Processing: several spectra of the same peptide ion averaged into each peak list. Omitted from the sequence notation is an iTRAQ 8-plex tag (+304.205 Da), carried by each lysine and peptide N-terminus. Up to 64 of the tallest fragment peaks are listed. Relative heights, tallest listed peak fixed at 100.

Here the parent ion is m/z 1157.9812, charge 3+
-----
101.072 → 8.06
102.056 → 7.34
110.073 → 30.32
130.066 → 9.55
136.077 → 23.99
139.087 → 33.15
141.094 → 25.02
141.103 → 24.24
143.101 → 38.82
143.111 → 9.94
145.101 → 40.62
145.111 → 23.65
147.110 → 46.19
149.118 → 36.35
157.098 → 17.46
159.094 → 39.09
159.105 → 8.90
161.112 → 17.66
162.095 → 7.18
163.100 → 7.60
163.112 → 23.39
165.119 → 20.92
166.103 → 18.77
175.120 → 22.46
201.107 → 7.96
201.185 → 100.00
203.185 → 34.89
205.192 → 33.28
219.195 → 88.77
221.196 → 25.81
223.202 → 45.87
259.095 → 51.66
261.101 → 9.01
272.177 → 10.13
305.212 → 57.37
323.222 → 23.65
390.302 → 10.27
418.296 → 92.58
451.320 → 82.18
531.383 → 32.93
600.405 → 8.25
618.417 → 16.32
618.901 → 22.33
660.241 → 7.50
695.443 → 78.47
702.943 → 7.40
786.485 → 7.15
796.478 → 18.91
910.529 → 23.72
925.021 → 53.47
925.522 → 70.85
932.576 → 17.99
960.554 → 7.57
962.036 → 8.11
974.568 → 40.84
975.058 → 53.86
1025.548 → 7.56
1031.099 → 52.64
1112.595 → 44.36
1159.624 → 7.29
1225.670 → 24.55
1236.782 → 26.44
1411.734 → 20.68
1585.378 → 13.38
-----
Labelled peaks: imm(E) = 102.06 | imm(W) = 159.09 | cleaved tag = 305.21 | a1+ = 390.30 | b1+ = 418.30 | y1+ = 451.32 | b2+ = 531.38 | b3-H2O+ = 600.41 | b3+ = 618.42 | b5++ = 618.90 | y3+ = 695.44 | b7++ = 702.94 | b4-H2O+ = 786.49 | y4+ = 796.48 | y5+ = 910.53 | b11++ = 925.02 | b11++ isotope = 925.52 | b12++ = 974.57 | b12++ isotope = 975.06 | y6+ = 1025.55 | b13++ = 1031.10 | y7+ = 1112.60 | y8+ = 1225.67 | b5+ = 1236.78 | y9+ = 1411.73
Putative peptide: LLSWKPAGEEEVLWLSN(deam)NTPFK
Conf.: 0.95
Not ruled out: none close
Intensity explained: 48% | Order taken from the database: W4-K5, P6-A7, G8-E11, P20-F21

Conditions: The sample was prepared from Escherichia coli. MS/MS fragmentation: HCD.